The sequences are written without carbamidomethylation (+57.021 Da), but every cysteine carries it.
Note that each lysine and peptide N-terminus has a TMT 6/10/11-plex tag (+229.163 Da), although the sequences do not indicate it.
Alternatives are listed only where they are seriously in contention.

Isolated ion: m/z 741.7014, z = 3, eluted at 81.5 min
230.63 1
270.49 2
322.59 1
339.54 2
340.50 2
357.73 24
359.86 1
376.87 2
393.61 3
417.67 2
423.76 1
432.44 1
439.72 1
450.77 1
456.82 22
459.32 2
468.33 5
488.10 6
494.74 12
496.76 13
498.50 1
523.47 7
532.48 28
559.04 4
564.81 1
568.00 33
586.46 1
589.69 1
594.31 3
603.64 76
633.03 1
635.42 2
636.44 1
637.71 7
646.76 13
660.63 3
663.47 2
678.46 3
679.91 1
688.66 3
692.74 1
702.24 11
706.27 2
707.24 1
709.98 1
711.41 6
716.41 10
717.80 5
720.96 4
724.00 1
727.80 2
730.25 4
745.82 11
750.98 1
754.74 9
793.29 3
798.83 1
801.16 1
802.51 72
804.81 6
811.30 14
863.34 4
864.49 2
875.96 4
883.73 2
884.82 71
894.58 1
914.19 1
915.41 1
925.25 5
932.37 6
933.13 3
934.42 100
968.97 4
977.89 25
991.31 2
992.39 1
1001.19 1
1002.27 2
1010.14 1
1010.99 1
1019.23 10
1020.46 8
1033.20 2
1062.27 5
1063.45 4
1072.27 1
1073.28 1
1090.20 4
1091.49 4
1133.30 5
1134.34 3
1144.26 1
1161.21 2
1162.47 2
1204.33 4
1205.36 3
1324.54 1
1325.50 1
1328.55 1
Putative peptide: YTPSGQAGAAASESLFVSNH
ID confidence: confident
Alternatives: n/a
Modified residues: only the fixed ones
Elemental formula: C94[13C]4H148N25[15N]O33
Precursor mass error: +0.8 ppm
Bonds covered: 9 of 19
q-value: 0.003
Taxon: Homo sapiens
Neutral mass: 2222.082 Da
Termini: one end was not made by the enzyme
Order taken from the database: Y1-S4, G5-Q6, G8-A11, E13-S14, V17-S18, N19-H20
Matched peaks: 603.64 -> y5 | 646.76 -> b12++ | 678.46 -> b4 | 702.24 -> b13-H2O++ or b13-NH3++ | 716.41 -> y6 | 745.82 -> b14-H2O++ or b14-NH3++ | 754.74 -> b14++ | 811.30 -> b15++ | 863.34 -> b6 | 864.49 -> b6 isotope | 884.82 -> b16++ | 932.37 -> y8 | 934.42 -> b7 | 977.89 -> b18++ | 1019.23 -> y9

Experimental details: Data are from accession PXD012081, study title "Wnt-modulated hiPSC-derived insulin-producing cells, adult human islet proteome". The sample is from Homo sapiens. The sample: run type: fraction series; material: hiPSC-derived pancreatic endocrine cells and adult pancreatic islets (mixed in TMT pool); extract: basic pH reversed-phase peptide fraction. Cleaved with trypsin. These are CID spectra acquired on Orbitrap Fusion. Low-resolution MS/MS; allow 0.5 m/z on fragment masses.